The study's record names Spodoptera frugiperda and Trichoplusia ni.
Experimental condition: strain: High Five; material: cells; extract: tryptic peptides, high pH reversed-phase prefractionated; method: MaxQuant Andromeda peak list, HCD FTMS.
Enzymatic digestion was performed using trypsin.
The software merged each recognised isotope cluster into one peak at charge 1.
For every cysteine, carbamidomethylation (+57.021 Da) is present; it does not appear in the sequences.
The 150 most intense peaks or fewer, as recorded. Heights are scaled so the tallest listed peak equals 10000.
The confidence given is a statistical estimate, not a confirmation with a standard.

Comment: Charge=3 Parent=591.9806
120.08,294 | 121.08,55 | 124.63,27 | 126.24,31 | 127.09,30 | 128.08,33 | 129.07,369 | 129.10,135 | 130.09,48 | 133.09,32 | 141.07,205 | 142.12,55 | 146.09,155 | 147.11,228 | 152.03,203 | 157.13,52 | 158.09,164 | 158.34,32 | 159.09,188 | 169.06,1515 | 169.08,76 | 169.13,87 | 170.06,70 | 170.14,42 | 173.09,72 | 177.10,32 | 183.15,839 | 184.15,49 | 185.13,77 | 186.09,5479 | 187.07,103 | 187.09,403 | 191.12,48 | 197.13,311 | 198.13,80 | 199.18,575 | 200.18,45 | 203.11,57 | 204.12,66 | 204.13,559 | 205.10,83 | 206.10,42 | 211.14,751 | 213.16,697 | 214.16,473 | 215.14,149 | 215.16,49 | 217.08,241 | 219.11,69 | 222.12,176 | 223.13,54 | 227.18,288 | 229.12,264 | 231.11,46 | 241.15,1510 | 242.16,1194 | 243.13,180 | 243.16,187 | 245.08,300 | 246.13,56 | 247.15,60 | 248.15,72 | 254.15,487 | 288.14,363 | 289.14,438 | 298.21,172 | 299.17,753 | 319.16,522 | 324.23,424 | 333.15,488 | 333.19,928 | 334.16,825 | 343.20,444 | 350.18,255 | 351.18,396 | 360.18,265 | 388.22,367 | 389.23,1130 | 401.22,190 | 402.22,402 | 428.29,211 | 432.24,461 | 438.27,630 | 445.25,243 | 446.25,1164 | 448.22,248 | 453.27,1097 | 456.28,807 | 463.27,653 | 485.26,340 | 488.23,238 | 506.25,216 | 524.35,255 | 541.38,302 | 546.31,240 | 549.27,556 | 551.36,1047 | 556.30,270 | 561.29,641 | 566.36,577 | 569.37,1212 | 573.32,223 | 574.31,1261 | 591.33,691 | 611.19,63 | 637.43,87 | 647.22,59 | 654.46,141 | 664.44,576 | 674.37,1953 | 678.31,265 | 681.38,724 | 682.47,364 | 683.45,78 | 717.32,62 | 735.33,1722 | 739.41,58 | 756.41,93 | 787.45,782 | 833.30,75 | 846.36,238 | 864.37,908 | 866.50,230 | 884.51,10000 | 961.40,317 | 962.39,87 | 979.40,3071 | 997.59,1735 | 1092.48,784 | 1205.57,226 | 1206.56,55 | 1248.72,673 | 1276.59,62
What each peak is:
  129.10 y(1)-H2O
  130.09 y(1)-NH3
  147.11 y(1)
  159.09 W immonium
  199.18 a(2)
  200.18 a(2) 13C
  227.18 b(2)
  298.21 int. LAL
  333.19 y(2)
  343.20 int. GTLA
  448.22 y(3)
  541.38 a(6)
  549.27 y(4)
  551.36 b(6)-H2O
  569.37 b(6)
  664.44 b(7)-H2O
  678.31 y(5)
  717.32 y(6)-H2O
  735.33 y(6)
  846.36 y(7)-H2O
  864.37 y(7)
  961.40 y(8)-H2O
  979.40 y(8)
  1092.48 y(9)
  1205.57 y(10)
Plausible peptides:
1. ILGTLALIDEGETDWK [high, 90%]
2. ILGTALLIDEGETDWK [very low, 10%]
Two adjacent residues could be the other way round.
Molecular formula: C80H128N18O27 | Theoretical neutral mass: 1772.9196 Da | Precursor neutral mass: 1772.920 Da | Order not shown by the fragments: G3-A6